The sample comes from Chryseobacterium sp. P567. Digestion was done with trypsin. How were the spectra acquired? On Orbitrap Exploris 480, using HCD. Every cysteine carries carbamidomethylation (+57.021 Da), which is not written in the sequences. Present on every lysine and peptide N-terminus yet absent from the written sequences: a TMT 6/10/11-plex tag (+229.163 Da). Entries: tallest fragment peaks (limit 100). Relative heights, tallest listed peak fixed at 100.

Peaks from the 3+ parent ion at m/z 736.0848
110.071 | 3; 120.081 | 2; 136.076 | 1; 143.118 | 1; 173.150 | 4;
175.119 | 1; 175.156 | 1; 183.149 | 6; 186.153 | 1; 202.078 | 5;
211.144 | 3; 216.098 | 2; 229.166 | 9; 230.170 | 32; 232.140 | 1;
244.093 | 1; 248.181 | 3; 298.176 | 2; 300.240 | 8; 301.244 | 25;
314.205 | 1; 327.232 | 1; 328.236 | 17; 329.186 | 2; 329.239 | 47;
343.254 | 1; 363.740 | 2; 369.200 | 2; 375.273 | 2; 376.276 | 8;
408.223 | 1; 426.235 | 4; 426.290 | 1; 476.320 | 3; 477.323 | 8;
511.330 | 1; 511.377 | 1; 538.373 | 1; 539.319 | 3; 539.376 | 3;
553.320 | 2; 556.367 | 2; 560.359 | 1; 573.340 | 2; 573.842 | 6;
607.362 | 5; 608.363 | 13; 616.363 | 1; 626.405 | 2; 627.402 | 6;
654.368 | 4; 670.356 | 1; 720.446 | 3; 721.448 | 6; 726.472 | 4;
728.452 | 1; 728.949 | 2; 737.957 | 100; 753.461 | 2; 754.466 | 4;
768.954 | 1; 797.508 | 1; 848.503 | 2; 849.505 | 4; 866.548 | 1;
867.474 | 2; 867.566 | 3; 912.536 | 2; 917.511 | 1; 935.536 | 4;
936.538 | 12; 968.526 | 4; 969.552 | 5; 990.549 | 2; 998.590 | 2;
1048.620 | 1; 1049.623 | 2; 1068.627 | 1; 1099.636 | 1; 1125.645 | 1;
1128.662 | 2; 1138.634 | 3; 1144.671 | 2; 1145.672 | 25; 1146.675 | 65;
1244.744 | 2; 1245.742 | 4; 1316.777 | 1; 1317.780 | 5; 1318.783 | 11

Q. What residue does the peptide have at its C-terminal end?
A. Arginine, symbol R.

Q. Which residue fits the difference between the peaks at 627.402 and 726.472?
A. It works out to 99.070, which fits valine (V) (residue mass 99.068).

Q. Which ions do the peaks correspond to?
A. 175.119: y_1+ | 232.140: y_2+ | 369.200: y_3+ | 553.320: y_5+ | 654.368: y_6+ | 867.474: y_8+ | 968.526: y_9+ | 1138.634: y_11+ | 329.239: b_1+ | 556.367: b_3+ | 627.402: b_4+ | 726.472: b_5+ | 797.508: b_6+ | 912.536: b_7+ | 969.552: b_8+ | 1068.627: b_9+ | 1125.645: b_10+ | 301.244: a_1+ | 244.093: internal-ADG | 110.071: imm(H) | 230.170: cleaved tag

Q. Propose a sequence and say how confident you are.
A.
1. VVQAVADGVGLTNVTAIHGR - very strong

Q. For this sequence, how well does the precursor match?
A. The computed m/z is 736.0884; the error is therefore -4.8 ppm.

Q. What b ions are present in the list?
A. b1, b3, b4, b5, b6, b7, b8, b9 and b10.